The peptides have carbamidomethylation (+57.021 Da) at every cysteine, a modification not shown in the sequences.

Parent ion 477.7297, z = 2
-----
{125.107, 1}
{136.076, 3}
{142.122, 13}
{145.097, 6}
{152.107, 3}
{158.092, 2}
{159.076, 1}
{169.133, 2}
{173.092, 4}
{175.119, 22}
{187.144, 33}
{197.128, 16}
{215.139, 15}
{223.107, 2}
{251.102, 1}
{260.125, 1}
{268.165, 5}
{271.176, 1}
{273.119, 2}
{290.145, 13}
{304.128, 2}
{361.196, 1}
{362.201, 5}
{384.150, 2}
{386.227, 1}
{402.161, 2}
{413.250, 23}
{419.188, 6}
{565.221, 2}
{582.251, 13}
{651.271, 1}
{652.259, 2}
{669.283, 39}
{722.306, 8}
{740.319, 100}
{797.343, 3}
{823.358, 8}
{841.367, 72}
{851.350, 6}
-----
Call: ITASYEDR, 0.99
Mods: none
Theoretical neutral mass: 953.4454 Da
Precursor mass error: -0.6 ppm
Cleavages seen: 7 of 7
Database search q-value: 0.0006
Observed mass: 953.445 Da
Fragment annotation:
  740.32 y6+
  841.37 y7+
  669.28 y5+
  187.14 a2+
  175.12 y1+
  197.13 b2-H2O+
  215.14 b2+
  582.25 y4+
  290.15 y2+
  823.36 y7-H2O+
  722.31 y6-H2O+
  419.19 y3+
  145.10 internal-TA-CO
  268.17 b3-H2O+
  173.09 internal-TA
  136.08 Imm-Y
  158.09 y1-NH3+
  273.12 y2-NH3+
  565.22 y4-NH3+
  402.16 y3-NH3+
  223.11 internal-SY-CO
  652.26 y5-NH3+
  251.10 internal-SY
  651.27 y5-H2O+
  260.13 internal-TAS
  159.08 internal-AS

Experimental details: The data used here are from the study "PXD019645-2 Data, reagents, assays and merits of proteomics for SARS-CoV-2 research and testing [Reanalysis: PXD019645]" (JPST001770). enzyme=trypsin. Mass spectrometer used: Orbitrap Fusion Lumos.